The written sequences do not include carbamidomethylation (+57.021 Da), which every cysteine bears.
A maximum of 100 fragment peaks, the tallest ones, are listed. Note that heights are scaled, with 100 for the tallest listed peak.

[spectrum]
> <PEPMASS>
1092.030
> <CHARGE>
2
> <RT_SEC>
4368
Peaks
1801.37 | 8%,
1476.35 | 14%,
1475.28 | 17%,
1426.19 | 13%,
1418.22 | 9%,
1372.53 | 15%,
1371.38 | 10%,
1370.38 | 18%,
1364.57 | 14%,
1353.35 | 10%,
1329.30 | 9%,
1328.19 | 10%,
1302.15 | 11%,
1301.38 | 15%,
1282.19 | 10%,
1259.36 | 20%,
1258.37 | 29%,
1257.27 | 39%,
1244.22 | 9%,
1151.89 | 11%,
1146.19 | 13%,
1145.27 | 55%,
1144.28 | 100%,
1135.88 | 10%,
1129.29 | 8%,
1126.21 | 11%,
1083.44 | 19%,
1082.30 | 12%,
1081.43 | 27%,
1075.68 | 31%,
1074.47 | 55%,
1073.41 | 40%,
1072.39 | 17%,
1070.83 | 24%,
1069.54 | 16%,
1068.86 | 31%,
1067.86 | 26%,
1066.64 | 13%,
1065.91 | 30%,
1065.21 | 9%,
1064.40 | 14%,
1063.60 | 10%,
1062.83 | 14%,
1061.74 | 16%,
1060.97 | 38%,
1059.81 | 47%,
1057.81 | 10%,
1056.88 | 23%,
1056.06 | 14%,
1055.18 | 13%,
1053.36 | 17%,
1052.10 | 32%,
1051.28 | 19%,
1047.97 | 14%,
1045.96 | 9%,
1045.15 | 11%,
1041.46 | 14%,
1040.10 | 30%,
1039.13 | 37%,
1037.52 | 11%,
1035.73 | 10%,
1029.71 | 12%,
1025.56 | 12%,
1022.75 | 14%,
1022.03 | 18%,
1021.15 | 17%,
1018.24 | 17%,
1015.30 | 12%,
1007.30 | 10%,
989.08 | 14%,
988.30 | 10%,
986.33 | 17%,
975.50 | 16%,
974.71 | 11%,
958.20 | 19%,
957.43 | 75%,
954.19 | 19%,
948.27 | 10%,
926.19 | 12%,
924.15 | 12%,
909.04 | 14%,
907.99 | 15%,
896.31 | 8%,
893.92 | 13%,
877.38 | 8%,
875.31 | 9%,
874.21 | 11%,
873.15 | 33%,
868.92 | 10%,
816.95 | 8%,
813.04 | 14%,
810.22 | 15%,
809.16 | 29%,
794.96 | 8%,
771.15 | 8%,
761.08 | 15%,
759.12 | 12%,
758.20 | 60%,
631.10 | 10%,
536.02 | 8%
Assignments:
758.20  y7
873.15  y8
986.33  y9
1144.28  y11
1257.27  y12
1370.38  y13
974.71  y18^2
1018.24  y19^2
813.04  b7
926.19  b8
1039.13  b9
536.02  b5-18
794.96  b7-18
907.99  b8-18
1021.15  b9-18
1022.03  b9-17
759.12  y7+i
874.21  y8+i
1040.10  b9+i
1145.27  y11+i
1258.37  y12+i
1371.38  y13+i
Candidate: FSM(+15.99)N(+0.98)GCVLIGTLDGANVEIR (about even, 50%)
Measured neutral mass: 2182.045 Da

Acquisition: The proteins were cleaved with trypsin. The method of fragmentation was CID. Fragment tolerance: 0.5 m/z.